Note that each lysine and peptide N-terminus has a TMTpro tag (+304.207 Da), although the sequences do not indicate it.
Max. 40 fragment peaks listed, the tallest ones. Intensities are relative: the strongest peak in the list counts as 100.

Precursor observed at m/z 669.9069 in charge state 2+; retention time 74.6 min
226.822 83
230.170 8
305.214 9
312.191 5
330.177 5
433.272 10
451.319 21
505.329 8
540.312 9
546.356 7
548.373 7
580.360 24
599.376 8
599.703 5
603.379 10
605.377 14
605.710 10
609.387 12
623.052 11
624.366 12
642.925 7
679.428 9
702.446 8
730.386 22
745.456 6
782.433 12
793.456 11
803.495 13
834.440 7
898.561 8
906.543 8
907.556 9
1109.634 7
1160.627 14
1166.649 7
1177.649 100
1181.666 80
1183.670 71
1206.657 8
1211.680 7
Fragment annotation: b_5 = 803.495 | y_7 = 793.456 | b_3 = 603.379 | b_1 = 433.272 | cleaved tag = 305.214 | b_6-H2O = 898.561 | b_4 = 702.446 | y_8 = 906.543 | b_2 = 546.356
Rank 1: QLGVTLFTR
Match probability: 90%
Calculated monoisotopic mass: 1337.7992 Da
Precursor error: +0.1 ppm
Intensity explained: 12%
Bonds covered: 5 of 8
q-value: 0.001
Protein match: Putative LysR-family transcriptional regulator (Bd3712, Q6MH47)
Residues: 44-52
Protein's organism: Bdellovibrio bacteriovorus

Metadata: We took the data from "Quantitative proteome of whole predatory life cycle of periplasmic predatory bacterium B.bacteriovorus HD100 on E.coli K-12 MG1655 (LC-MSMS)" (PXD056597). Sampled organism(s): Bdellovibrio bacteriovorus HD100. Experimental condition: strain: HD100 and K-12 MG1655; material: cell pellet; genotype: wild type; medium: Ca/HEPES buffer. Protease for the digest: trypsin. Tandem mass spectra were obtained on Orbitrap Fusion Lumos.